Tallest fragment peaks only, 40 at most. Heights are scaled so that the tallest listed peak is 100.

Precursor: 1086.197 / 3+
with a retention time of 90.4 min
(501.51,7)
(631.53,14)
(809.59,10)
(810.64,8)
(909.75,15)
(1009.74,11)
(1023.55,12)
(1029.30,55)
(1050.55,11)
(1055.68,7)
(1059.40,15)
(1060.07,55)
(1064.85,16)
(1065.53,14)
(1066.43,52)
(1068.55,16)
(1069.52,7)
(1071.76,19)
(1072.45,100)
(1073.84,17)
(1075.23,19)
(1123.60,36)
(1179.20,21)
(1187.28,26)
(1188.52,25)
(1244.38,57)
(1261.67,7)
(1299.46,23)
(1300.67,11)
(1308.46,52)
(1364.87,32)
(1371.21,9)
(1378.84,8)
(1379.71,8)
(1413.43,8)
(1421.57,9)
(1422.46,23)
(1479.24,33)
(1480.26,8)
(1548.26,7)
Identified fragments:
m/z 501.51: y4
m/z 1261.67: y10
m/z 631.53: y10^2
m/z 809.59: y14^2
m/z 1009.74: y18^2
m/z 1073.84: y19^2
m/z 1187.28: y21^2
m/z 1029.30: y27^3
m/z 1378.84: b24^2
m/z 909.75: y16^2 or y24^3
m/z 1064.85: y19-18^2 or y19-17^2
m/z 1421.57: y25^2 or b12-18
Leading candidate: [Carbamyl]-EKNDLQLQVQAEAEGLADAEERC[Carbamidomethyl]DQLIK
Reliability: 25%
Also possible: EK[Carbamyl]NDLQLQVQAEAEGLADAEERC[Carbamidomethyl]DQLIK, 5%; other, 70%
Measured neutral mass: 3255.569 Da

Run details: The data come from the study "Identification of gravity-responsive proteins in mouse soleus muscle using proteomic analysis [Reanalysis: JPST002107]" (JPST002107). This one is from Mus musculus. Sample conditions: strain: C57BL/6J; material: soleus muscle; treatment: hindlimb unloading. Enzyme used for proteolysis: trypsin. Note that the instrument was LTQ Orbitrap Elite. Low-resolution MS/MS; allow 0.5 m/z on fragment masses.